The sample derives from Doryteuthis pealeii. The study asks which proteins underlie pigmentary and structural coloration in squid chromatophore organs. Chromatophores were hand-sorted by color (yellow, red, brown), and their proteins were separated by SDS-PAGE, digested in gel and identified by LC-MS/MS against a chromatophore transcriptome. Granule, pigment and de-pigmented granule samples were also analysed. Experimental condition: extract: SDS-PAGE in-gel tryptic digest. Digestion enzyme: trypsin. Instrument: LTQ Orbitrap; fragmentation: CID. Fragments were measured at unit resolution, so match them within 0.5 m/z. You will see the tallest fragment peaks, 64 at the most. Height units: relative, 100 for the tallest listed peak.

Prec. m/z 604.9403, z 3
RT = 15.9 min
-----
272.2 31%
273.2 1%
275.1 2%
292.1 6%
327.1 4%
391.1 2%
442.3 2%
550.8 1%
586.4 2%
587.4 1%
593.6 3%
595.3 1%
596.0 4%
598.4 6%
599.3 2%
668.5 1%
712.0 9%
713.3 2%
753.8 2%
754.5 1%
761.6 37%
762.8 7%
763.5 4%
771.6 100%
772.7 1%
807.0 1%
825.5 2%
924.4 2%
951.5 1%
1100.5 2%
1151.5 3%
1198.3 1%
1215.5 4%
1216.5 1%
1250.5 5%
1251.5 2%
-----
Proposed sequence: YQVSIHENEDPNDPR [99%]
Mods: none
Molecular formula: C76H113N23O29
Calculated mass: 1811.8075 Da
Precursor mass error: -4.6 ppm
Intensity explained: 78%
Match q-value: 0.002
Stretches of unproven order: S4-E9, P11-D13, P14-R15
Peak assignments:
272.2 → y(2)
598.4 → y(5)
713.3 → y(6)
712.0 → y(12)(2+)
761.6 → y(13)(2+)
825.5 → y(14)(2+)
292.1 → b(2)
1100.5 → b(9)
1215.5 → b(10)
771.6 → b(13)(2+)
1216.5 → b(10) 13C